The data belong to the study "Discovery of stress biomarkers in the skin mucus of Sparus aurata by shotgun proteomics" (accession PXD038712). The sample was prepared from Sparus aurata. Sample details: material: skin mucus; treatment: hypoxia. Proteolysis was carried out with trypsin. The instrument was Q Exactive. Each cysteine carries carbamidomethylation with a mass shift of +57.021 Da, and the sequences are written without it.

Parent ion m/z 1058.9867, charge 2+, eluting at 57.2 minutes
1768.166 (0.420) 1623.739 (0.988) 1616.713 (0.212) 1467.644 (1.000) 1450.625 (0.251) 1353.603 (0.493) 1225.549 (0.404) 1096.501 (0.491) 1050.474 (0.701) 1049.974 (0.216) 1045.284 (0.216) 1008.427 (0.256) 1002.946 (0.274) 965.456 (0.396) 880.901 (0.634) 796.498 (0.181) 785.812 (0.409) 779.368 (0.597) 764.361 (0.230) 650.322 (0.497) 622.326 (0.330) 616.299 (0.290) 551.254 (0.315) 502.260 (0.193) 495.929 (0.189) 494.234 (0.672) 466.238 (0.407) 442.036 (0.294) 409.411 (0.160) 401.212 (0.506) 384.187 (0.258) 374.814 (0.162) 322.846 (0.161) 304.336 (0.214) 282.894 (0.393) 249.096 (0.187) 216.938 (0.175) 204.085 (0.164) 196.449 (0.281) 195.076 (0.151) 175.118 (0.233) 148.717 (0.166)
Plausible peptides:
#1 LNEHGVNQEMSVYNTPER - firm
Mods: none
Elemental formula: C88H137N27O32S
Error: -2.6 ppm
Intensity explained: 68%
Bonds covered: 13 of 17
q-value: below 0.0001
Order not shown by the fragments: L1-E3, S11-V12, P16-E17
Marked peaks:
y1+	175.12
y3+	401.21
y4+	502.26
y5+	616.30
y6+	779.37
y8+	965.46
y9+	1096.50
y10+	1225.55
y11+	1353.60
y12+	1467.64
y14+	1623.74
y15++	880.90
b4+	494.23
b5+	551.25
b6+	650.32
b7+	764.36
y3-NH3+	384.19
y12-NH3+	1450.63
a4+	466.24
a6+	622.33
parent-H2O++	1049.97
parent-NH3++	1050.47